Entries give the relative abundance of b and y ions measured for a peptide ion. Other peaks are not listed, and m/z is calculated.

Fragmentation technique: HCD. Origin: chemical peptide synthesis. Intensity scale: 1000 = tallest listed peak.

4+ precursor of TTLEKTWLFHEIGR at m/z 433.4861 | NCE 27
203.1026 (250) <b2>
232.1404 (100) <y2>
306.1666 (320) <y5^2>
345.2245 (230) <y3>
379.7008 (190) <y6^2>
429.5717 (140) <y10^3>
436.2429 (210) <y7^2>
472.5858 (140) <y11^3>
474.2671 (370) <y4>
510.2805 (1000) <y12^3>
529.2825 (240) <y8^2>
543.9631 (530) <y13^3>
579.8063 (420) <y9^2>
611.3260 (300) <y5>
643.8538 (530) <y10^2>
708.3751 (380) <y11^2>
758.3944 (210) <y6>
764.9172 (10) <y12^2>
871.4785 (110) <y7>
1057.5577 (50) <y8>
1158.6055 (30) <y9>

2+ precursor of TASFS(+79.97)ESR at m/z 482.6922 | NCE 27
173.0921 (890) <b2>
175.1190 (110) <y1>
260.1241 (170) <b3>
353.1338 (50) <y5^2>
396.6498 (30) <y6^2>
407.1925 (20) <b4>
558.1920 (360) <y4>
705.2604 (230) <y5>
792.2924 (1000) <y6>
863.3295 (100) <y7>

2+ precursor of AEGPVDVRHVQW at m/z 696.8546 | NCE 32
201.0870 (390) <b2>
205.0972 (140) <y1>
258.1085 (190) <b3>
333.1557 (270) <y2>
481.2462 (150) <b9^2>
530.7803 (260) <b10^2>
568.3040 (450) <y9^2>
569.2831 (140) <y4>
594.8096 (650) <b11^2>
596.8147 (1000) <y10^2>
661.3360 (160) <y11^2>
725.3842 (280) <y5>
824.4526 (640) <y6>
939.4796 (740) <y7>
961.4850 (270) <b9>
1038.5480 (240) <y8>
1060.5535 (480) <b10>
1135.6007 (190) <y9>
1192.6222 (300) <y10>

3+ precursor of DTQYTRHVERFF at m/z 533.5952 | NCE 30
166.0863 (20) <y1>
217.0819 (150) <b2>
313.1547 (10) <y2>
345.1405 (30) <b3>
349.1870 (10) <y5^2>
417.7165 (40) <y6^2>
451.7094 (50) <b7^2>
495.7670 (60) <y7^2>
546.2909 (310) <y8^2>
598.2984 (120) <y4>
627.8226 (1000) <y9^2>
691.8518 (940) <y10^2>
697.3668 (110) <y5>
742.3757 (50) <y11^2>
765.3526 (30) <b6>
834.4257 (40) <y6>
902.4115 (20) <b7>

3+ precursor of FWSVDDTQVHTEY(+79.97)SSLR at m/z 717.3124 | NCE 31
175.1190 (140) <y1>
334.1550 (310) <b2>
536.7266 (120) <y8^2>
586.2608 (40) <y9^2>
700.8139 (180) <y11^2>
705.2968 (50) <y5>
758.3274 (180) <y12^2>
815.8409 (370) <y13^2>
834.3394 (110) <y6>
865.3751 (200) <y14^2>
908.8911 (1000) <y15^2>
935.3870 (250) <y7>
1001.9307 (50) <y16^2>
1072.4459 (410) <y8>
1171.5143 (170) <y9>

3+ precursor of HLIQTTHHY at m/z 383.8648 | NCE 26
182.0812 (290) <y1>
228.6031 (90) <y3^2>
246.6501 (90) <b4^2>
251.1503 (1000) <b2>
279.1270 (70) <y4^2>
319.1401 (970) <y2>
329.6508 (40) <y5^2>
364.2343 (760) <b3>
450.2221 (40) <y7^2>
456.1990 (390) <y3>
484.7567 (60) <b8^2>
492.2929 (280) <b4>
557.2466 (300) <y4>
593.3406 (40) <b5>
658.2944 (410) <y5>
786.3529 (50) <y6>
831.4471 (110) <b7>

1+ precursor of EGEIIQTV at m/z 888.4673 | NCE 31
118.0863 (120) <y1>
187.0713 (110) <b2>
219.1339 (50) <y2>
316.1139 (1000) <b3>
347.1925 (140) <y3>
429.1980 (600) <b4>
460.2766 (30) <y4>
542.2820 (170) <b5>
670.3406 (30) <b6>
771.3883 (40) <b7>

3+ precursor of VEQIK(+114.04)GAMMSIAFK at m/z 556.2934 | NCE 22
147.1128 (130) <y1>
229.1183 (700) <b2>
294.1812 (90) <y2>
348.6911 (140) <y6^2>
356.7030 (150) <b5^2>
357.1768 (450) <b3>
365.2183 (140) <y3>
414.2113 (290) <y7^2>
420.7323 (270) <b7^2>
470.2609 (260) <b4>
478.2406 (40) <y9^2>
478.3024 (120) <y4>
486.2526 (180) <b8^2>
551.7728 (110) <b9^2>
565.3344 (590) <y5>
599.3096 (640) <y10^2>
655.8516 (420) <y11^2>
696.3749 (910) <y6>
712.3988 (280) <b5>
719.8809 (1000) <y12^2>
769.4203 (110) <b6>
784.4022 (430) <y13^2>
827.4154 (600) <y7>
840.4574 (290) <b7>
898.4525 (110) <y8>
955.4740 (430) <y9>
971.4979 (140) <b8>

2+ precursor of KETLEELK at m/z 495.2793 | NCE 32
147.1128 (1000) <y1>
258.1448 (200) <b2>
260.1969 (620) <y2>
359.1925 (60) <b3>
389.2395 (300) <y3>
472.2766 (80) <b4>
518.2820 (280) <y4>
601.3192 (180) <b5>
631.3661 (200) <y5>
730.3618 (400) <b6>
732.4138 (980) <y6>
843.4458 (400) <b7>
861.4564 (880) <y7>

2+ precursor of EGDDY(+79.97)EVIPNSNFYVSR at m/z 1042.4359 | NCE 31
175.1190 (30) <y1>
262.1510 (30) <y2>
361.2194 (20) <y3>
417.1252 (30) <b4>
660.1549 (50) <b5>
671.3511 (10) <y5>
789.1974 (80) <b6>
872.4261 (20) <y7>
888.2659 (80) <b7>
986.4690 (20) <y8>
1083.5217 (1000) <y9>
1196.6058 (200) <y10>
1295.6743 (40) <y11>
1424.7168 (20) <y12>

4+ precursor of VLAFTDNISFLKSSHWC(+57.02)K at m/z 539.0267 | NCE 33
147.1128 (100) <y1>
213.1598 (550) <b2>
284.1969 (140) <b3>
307.1435 (290) <y2>
402.6765 (20) <y6^2>
431.2653 (30) <b4>
466.7240 (70) <y7^2>
493.2228 (190) <y3>
523.2660 (100) <y8^2>
532.3130 (20) <b5>
541.2646 (20) <y13^3>
574.9471 (50) <y14^3>
596.8002 (180) <y9^2>
616.3210 (20) <b16^3>
623.9699 (60) <y15^3>
630.2817 (60) <y4>
640.3162 (680) <y10^2>
647.3399 (30) <b6>
696.8583 (170) <y11^2>
717.3137 (70) <y5>
753.8798 (290) <y12^2>
761.3828 (70) <b7>
804.3458 (340) <y6>
811.3932 (470) <y13^2>
861.9171 (1000) <y14^2>
932.4407 (230) <y7>
935.4512 (190) <y15^2>
970.9698 (60) <y16^2>
1045.5248 (130) <y8>
1192.5931 (80) <y9>
1279.6252 (200) <y10>

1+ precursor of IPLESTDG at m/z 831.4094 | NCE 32
191.0663 (70) <y2>
211.1441 (1000) <b2>
292.1139 (110) <y3>
324.2282 (260) <b3>
379.1460 (60) <y4>
453.2708 (650) <b4>
508.1885 (120) <y5>
540.3028 (200) <b5>
621.2726 (50) <y6>
641.3505 (40) <b6>
718.3254 (830) <y7>
756.3774 (190) <b7>

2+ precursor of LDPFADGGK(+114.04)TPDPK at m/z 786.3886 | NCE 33
147.1128 (70) <y1>
229.1183 (50) <b2>
244.1656 (1000) <y2>
326.1711 (40) <b3>
359.1925 (10) <y3>
456.2453 (210) <y4>
457.2405 (20) <y8^2>
473.2395 (20) <b4>
514.7540 (10) <y9^2>
544.2766 (50) <b5>
550.2725 (10) <y10^2>
557.2930 (100) <y5>
623.8068 (30) <y11^2>
659.3035 (10) <b6>
672.3331 (250) <y12^2>
729.8466 (10) <y13^2>
773.3464 (20) <b8>
799.4308 (30) <y6>
913.4738 (220) <y8>
1015.4843 (10) <b9>
1028.5007 (260) <y9>
1099.5378 (310) <y10>
1116.5320 (10) <b10>
1246.6062 (90) <y11>
1328.6117 (20) <b12>
1343.6591 (30) <y12>